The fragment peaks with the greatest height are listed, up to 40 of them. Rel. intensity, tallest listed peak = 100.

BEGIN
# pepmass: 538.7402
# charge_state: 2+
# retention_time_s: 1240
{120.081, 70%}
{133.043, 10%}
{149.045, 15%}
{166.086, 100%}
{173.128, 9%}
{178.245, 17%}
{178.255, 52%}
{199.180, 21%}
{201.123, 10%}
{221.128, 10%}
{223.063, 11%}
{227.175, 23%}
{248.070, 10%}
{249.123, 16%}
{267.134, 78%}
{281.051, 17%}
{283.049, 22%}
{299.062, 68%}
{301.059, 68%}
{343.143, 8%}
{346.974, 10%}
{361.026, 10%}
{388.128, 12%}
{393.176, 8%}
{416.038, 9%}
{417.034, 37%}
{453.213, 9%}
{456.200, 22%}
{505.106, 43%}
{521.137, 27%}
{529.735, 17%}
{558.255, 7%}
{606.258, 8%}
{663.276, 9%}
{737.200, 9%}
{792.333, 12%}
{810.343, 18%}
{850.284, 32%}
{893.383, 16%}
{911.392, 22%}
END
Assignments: 120.081 = F immonium; 133.043 = C(cam) immonium; 166.086 = y1; 173.128 = a2; 201.123 = b2; 248.070 = int. SC[Carbamidomethyl]; 249.123 = y2-H2O; 267.134 = y2; 343.143 = b3-H2O; 393.176 = int. SGFT; 453.213 = y4-H2O; 529.735 = p-H2O++; 558.255 = y5; 606.258 = b6; 663.276 = b7; 792.333 = b8-H2O; 810.343 = b8; 893.383 = b9-H2O; 911.392 = b9
Match: LSC[Carbamidomethyl]SASGFTF
Confidence: very strong, 99%
Other candidates: none close
Elemental formula: C47H69N11O16S
Calculated monoisotopic mass: 1075.4644 Da
Mass error: +1.3 ppm
Cleavages seen: 6 of 9
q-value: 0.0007
Observed mass: 1075.466 Da

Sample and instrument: organism=Homo sapiens. The protein sample was treated with trypsin for digestion. Run on Orbitrap Fusion Lumos, fragmented with HCD.